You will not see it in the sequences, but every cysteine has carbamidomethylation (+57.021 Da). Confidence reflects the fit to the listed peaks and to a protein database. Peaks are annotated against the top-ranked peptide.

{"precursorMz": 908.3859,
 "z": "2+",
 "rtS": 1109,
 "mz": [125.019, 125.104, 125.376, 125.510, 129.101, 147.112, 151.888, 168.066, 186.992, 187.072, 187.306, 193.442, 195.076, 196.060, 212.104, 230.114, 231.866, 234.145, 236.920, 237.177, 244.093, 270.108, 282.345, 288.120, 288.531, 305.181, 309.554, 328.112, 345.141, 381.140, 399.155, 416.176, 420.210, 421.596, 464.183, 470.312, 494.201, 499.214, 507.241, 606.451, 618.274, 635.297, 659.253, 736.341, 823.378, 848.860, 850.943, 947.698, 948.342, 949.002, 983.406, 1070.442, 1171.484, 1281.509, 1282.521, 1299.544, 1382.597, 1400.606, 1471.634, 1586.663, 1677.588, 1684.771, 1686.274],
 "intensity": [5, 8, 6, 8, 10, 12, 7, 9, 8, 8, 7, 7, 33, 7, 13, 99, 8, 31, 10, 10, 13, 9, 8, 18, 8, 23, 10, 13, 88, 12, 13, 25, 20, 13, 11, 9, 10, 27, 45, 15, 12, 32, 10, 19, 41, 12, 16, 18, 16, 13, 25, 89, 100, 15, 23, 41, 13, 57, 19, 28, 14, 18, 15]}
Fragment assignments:
147.112	y1
234.145	y2
305.181	y3
420.210	y4
507.241	y5
635.297	y6
736.341	y7
823.378	y8
983.406	y9
1070.442	y10
1171.484	y11
1299.544	y12
1400.606	y13
1471.634	y14
1586.663	y15
230.114	b2
345.141	b3
416.176	b4
129.101	y1-H2O
618.274	y6-NH3
1282.521	y12-NH3
1382.597	y13-H2O
848.860	y16-H2O²⁺
212.104	b2-H2O
328.112	b3-NH3
399.155	b4-NH3
499.214	b5-H2O
187.072	internal-DA
244.093	internal-QD
270.108	internal-DAT-H2O
288.120	internal-DAT
ID: TQDATQTSCSTQSDASK (near certain)
Mods: only the fixed ones; Precursor mass error: -0.9 ppm; Cleavages seen: 15 of 16; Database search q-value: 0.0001; Source protein: Prostaglandin E2 receptor EP2 subtype (PTGER2, P43116); Protein positions: 338-354; Organism: Homo sapiens; Precursor neutral mass: 1814.757 Da

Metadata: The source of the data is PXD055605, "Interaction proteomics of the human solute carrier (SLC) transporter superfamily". The sample was prepared from Homo sapiens. Doxycycline-induced (1 µg/mL, 24 h) tagged SLC in HEK 293 cells; NP-40 lysis, StrepTactin pulldown, SDS elution, SP3 trypsin/Lys-C digestion, C18 stage-tip; label-free nano-LC-MS/MS on Q Exactive with 50 cm C18 column. Sample conditions: strain: HEK 293 Jump In T-REx; material: cells; genotype: overexpression of strep-HA-tagged SLC15A3; treatment: doxycycline induction; dose: 1 µg/mL doxycycline; time: 24 h induction; medium: high-glucose DMEM with 10% FBS; extract: StrepTactin affinity purification. enzyme=trypsin. Spectra were recorded on Q Exactive using HCD fragmentation.